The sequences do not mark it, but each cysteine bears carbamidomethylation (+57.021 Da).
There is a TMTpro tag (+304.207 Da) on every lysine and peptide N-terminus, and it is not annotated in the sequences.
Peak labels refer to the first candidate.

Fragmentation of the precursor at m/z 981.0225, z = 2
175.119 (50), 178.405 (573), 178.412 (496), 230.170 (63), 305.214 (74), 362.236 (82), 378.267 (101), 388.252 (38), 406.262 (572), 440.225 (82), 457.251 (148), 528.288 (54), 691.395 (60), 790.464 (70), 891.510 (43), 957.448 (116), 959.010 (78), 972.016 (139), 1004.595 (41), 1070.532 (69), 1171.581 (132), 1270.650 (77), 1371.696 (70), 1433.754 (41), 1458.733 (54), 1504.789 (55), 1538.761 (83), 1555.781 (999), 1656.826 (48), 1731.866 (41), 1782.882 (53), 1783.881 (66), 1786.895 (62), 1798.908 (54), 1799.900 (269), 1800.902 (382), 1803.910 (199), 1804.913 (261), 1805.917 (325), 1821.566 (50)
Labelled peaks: 1555.781 y15, 406.262 b1, 457.251 y4, 972.016 precursor-H2O++, 1171.581 y11, 957.448 y9, 378.267 a1, 1538.761 y15-NH3, 440.225 y4-NH3, 1270.650 y12, 305.214 whole tag, 790.464 b5, 1371.696 y13, 1070.532 y10, 691.395 b4, 1504.789 b12, 528.288 y5, 1458.733 y14, 175.119 y1, 891.510 b6, 1004.595 b7, 1433.754 b11
Proposed sequence: TPSTVTLNNNSAPANR
Confidence: high, 99%
PTMs: only the fixed ones
Precursor mass error: +0.3 ppm
Explained intensity: 50%
Measured neutral mass: 1960.030 Da
Order not fixed by the main ion series: N8-S11, P13-N15

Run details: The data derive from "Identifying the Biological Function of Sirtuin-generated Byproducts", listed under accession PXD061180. The material is from Homo sapiens. Sample details: strain: HCT116; material: cell lysate; extract: soluble fraction after 48-58 °C heat gradient; multiplexed treatments: water control, O-acetyl-ADP-ribose, ADP-ribose, nicotinamide, NAD, AMP (1 mM each). Proteins were subjected to digestion with trypsin. Tandem mass spectra were obtained on Orbitrap Fusion Lumos by means of HCD fragmentation.